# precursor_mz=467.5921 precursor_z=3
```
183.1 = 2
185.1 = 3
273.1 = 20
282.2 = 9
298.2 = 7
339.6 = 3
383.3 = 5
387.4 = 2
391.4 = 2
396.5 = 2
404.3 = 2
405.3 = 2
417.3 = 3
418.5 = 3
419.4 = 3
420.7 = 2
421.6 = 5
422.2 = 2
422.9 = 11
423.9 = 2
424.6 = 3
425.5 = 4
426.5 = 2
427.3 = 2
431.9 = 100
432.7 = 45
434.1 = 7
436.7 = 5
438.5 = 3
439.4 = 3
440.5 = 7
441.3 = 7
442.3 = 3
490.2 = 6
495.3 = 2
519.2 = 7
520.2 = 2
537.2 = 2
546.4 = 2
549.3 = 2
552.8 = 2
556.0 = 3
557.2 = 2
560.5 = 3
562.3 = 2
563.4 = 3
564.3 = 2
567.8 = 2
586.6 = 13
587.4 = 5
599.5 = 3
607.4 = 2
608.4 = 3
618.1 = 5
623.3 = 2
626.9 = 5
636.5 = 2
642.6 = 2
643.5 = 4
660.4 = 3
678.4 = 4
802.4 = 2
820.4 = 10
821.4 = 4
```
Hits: {"EVGK[+8.0142]DVSDEK[+8.0142]LR[+10.0083]": "99%"}
Formula: C39[13C]18H99N9[15N]8O22
Calculated monoisotopic mass: 1399.7517 Da
Bonds covered: 8 of 11
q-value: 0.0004
Taxon: Homo sapiens
Order not shown by the fragments: E1-V2, G3-K4, E9-K10
Ions assigned:
y4-H2O^2+: 273.1
y10^2+: 586.6
b8-H2O: 820.4
y4^2+: 282.2
y2: 298.2
y8^2+: 490.2
y6^2+: 383.3
y5: 678.4
y4: 563.4
y1: 185.1
y5-H2O: 660.4
b5: 537.2
b4: 422.2

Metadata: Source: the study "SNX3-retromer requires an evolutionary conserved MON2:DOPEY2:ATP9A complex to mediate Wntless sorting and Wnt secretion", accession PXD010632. Sampled organism(s): Homo sapiens. Experimental condition: strain: RPE-1; material: cell lysate; extract: GFP nanotrap immunoprecipitation; silac channels: GFP (light), GFP-SNX3 (medium), GFP-SNX12 (heavy). The proteins had been digested by trypsin. Setup: LTQ Orbitrap Velos, CID. MS2 resolution: low (0.5 m/z tolerance).